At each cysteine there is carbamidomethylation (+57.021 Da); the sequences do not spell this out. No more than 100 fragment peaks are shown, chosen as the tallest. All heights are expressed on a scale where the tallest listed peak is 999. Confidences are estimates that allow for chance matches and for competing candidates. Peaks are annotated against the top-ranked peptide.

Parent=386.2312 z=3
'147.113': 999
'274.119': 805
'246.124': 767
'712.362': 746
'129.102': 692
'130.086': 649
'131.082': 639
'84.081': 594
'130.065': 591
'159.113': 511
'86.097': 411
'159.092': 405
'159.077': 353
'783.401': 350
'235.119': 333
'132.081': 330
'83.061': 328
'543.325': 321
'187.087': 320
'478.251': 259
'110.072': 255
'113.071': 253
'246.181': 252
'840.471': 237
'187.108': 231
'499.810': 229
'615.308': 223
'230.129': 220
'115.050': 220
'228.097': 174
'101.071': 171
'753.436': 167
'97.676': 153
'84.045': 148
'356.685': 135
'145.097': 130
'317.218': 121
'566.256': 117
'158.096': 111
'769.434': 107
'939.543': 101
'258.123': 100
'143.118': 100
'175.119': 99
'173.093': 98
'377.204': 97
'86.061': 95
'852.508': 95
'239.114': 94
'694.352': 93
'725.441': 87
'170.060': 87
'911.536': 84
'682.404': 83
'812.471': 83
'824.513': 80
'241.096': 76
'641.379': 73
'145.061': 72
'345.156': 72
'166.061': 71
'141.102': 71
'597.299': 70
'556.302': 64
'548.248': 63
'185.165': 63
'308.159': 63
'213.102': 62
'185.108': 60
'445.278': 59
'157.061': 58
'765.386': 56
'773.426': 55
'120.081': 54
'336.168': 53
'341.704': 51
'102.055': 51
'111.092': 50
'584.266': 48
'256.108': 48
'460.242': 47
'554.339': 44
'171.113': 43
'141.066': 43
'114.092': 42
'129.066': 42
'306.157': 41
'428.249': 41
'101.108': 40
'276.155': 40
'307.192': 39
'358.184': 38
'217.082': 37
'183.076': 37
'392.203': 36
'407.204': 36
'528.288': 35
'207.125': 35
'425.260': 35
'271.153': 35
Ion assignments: y1 +K 147.113, y2 +V 246.181, y3 +A 317.218, y3++ 159.113, y4 +Q 445.278, y10++ 499.810, y11++ +S 543.325, b2 +AS 159.077, b9 840.471, y1-H2O 129.102, y1-NH3 130.086, y4-NH3 428.249, b2-H2O 141.066, a2 131.082, a9 812.471, internal GGR 271.153, internal SGGR 358.184, immonium Q-NH3 84.045, immonium K-NH3 84.081, immonium L/I 86.097, immonium Q 101.071, immonium K 101.108
Proposed sequence: ASGGRLGIQAVK
Certainty: very strong, 99%
Molecular formula: C49H89N17O15 | Bonds covered: 6 of 11 | Protein's organism: Leishmania tarentolae | Precursor neutral mass: 1155.672 Da | Order not fixed by the main ion series: G3-I8
Likely also present: VSWAPHTTEK/3 at m/z 385.86, with b2 187.108, y2 276.155, y3 377.204, y4 478.251, y5 615.308, y6 712.362, y7 783.401

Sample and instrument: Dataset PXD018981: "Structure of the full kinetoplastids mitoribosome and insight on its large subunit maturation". Species listed for the study: Leishmania tarentolae and Trypanosoma cruzi cruzi. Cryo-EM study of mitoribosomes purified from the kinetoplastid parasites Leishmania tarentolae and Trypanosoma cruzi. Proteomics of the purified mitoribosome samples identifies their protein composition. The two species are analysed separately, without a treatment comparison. Digestion was done with trypsin. Setup: Q Exactive, HCD.